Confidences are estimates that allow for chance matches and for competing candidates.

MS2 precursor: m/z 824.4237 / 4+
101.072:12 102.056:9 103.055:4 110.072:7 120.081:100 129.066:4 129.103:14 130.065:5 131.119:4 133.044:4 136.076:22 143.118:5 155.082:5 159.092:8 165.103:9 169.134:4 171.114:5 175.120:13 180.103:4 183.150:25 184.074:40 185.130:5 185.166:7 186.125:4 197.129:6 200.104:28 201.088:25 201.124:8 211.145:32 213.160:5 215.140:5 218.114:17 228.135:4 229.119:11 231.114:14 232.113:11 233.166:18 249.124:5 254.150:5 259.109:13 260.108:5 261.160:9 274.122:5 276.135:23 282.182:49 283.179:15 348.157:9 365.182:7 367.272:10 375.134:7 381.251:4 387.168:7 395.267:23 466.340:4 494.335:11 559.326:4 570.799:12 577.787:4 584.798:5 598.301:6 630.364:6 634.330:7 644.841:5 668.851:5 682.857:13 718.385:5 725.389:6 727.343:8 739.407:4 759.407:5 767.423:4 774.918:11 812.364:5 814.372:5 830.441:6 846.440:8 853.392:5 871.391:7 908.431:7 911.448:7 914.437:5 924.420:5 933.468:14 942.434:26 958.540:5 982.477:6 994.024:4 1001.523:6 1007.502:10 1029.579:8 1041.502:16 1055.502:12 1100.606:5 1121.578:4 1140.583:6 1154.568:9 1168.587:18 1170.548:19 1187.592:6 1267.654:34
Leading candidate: IFGPEMHVSGIVPLALVPGKWEESGAVEFQA
Probability correct: 0.90
Elemental formula: C153H232N36O43S | Monoisotopic mass: 3293.6795 Da | Precursor error: -4.2 ppm | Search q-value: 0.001 | Species: Neurospora crassa | Order not shown by the fragments: I1-F2, G3-V8, S9-G10, L14-A15, L16-E28, Q30-A31
Assigned peaks: [(101.07, "Q immonium"), (102.06, "E immonium"), (110.07, "H immonium"), (120.08, "F immonium"), (159.09, "W immonium"), (200.10, "y2-H2O"), (201.09, "y2-NH3"), (218.11, "y2"), (228.14, "internal GAV"), (233.17, "a2"), (254.15, "internal VPG"), (261.16, "b2"), (282.18, "internal PLA"), (283.18, "internal PGK"), (348.16, "y3-NH3"), (365.18, "y3"), (381.25, "internal VPLA"), (395.27, "internal PLAL"), (494.34, "internal PLALV"), (584.80, "b11 2+"), (598.30, "internal PGKWE"), (634.33, "b12 2+"), (682.86, "b13 2+"), (727.34, "internal PGKWEE"), (774.92, "b15 2+"), (911.45, "b8"), (1055.50, "b10"), (1140.58, "a11"), (1168.59, "b11"), (1267.65, "b12")]

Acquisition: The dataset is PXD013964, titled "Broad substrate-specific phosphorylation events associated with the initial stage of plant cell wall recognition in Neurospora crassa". The sample under study is from Neurospora crassa. Conditions of this sample: strain: FGSC 2489; genotype: wild type; medium: Vogel's salts, pre-grown on 2% sucrose; treatment: D-xylose; dose: 2 mM; time: 2 minute. The protein sample was treated with trypsin for digestion. The mass spectrometer was Q Exactive.